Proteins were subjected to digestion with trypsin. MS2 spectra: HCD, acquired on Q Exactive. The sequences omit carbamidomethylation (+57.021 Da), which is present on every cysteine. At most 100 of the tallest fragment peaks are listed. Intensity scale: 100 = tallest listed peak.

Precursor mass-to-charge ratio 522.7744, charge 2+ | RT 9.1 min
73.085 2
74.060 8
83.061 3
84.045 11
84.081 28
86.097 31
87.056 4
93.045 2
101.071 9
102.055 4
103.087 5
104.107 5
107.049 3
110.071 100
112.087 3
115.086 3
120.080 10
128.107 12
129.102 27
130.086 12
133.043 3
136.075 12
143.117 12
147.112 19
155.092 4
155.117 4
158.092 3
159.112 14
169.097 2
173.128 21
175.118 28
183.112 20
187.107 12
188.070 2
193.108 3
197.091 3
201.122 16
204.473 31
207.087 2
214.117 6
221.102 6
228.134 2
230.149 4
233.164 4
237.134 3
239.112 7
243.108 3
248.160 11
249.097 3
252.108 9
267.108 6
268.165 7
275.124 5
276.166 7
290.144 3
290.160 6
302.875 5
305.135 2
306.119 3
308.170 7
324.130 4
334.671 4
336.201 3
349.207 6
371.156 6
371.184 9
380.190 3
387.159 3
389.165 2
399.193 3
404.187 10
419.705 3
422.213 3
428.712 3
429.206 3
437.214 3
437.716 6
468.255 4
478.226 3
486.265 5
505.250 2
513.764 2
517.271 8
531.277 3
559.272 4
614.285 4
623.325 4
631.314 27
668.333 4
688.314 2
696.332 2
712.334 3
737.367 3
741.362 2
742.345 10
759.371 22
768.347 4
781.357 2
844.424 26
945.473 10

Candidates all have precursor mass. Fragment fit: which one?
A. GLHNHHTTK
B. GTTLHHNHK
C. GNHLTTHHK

A; GLHNHHTTK. Ion matches (b and y): 12 for A, 1 for B and 3 for C.

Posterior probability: 90%
Fragment matches:
| m/z | ion |
|---|---|
| 147.11 | y1 +K |
| 248.16 | y2 +T |
| 349.21 | y3 +T |
| 486.27 | y4 +H |
| 623.33 | y5 +H |
| 737.37 | y6 +N |
| 437.72 | y7++ +H |
| 308.17 | b3 +GLH |
| 422.21 | b4 +N |
| 559.27 | b5 +H |
| 696.33 | b6 +H |
| 399.19 | b7++ +T |
| 129.10 | y1-H2O |
| 130.09 | y1-NH3 |
| 230.15 | y2-H2O |
| 468.26 | y4-H2O |
| 428.71 | y7-H2O++ |
| 429.21 | y7-NH3++ |
| 290.16 | b3-H2O |
| 143.12 | a2 |
| 531.28 | a5 |
| 668.33 | a6 |
| 513.76 | parent-H2O++ |
| 389.17 | int(HNH) |
| 74.06 | imm(T) |
| 84.08 | imm(K-NH3) |
| 86.10 | imm(L/I) |
| 87.06 | imm(N) |
| 110.07 | imm(H) |